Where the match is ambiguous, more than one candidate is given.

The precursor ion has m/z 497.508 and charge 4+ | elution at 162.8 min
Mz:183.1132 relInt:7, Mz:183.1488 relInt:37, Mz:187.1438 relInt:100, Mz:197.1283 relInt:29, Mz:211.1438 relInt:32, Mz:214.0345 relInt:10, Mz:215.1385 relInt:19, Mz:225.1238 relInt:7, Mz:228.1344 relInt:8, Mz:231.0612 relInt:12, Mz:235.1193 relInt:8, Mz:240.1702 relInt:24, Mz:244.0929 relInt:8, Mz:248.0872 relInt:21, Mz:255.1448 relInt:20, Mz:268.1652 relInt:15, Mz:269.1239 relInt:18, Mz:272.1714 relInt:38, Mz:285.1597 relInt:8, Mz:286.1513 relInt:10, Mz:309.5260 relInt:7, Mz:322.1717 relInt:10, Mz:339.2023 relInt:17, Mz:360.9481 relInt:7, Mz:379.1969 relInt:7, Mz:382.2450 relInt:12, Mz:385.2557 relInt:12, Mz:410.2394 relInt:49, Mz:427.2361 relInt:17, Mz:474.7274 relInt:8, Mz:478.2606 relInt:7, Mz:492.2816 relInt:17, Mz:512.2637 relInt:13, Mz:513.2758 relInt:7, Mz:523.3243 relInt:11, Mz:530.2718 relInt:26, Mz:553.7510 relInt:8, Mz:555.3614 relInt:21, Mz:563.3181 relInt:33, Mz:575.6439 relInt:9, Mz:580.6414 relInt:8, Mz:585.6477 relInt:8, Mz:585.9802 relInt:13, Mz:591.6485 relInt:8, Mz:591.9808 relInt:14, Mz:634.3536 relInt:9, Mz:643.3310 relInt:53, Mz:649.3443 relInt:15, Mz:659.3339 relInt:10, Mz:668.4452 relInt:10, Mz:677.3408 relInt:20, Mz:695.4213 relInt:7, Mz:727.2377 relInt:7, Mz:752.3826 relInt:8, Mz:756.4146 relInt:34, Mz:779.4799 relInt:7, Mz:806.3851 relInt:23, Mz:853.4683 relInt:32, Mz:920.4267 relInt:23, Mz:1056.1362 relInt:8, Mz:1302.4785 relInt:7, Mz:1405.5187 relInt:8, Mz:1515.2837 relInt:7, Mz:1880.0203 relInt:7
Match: ERPFFENLTPLFPHSR
Est. probability: 99%
Modifications: none; Chemical formula: C93H135N25O24; Share of listed intensity explained: 29%; From protein: Transcription termination factor Rho (rho, Q8KFQ8); Protein positions: 143-158; Species: Chlorobaculum tepidum; Precursor neutral mass: 1986.003 Da
Peaks accounted for: b2-17 269.1239; y7^3 285.1597; b2 286.1513; y5^2 322.1717; y7^2 427.2361; b4-18 512.2637; b4 530.2718; y5 643.3310; a5 649.3443; b5-18 659.3339; b5 677.3408; y6 756.4146; b6 806.3851; y7 853.4683; b7 920.4267

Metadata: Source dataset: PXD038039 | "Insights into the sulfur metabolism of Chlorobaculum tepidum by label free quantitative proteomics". Sample from Chlorobaculum tepidum TLS. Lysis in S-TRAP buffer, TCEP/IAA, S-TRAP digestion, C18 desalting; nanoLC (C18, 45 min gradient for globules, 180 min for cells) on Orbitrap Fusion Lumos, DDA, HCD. Experimental condition: material: whole cell lysate; time: 40 hours post incubation. The proteins underwent trypsin digestion. Precursor fragmentation: HCD.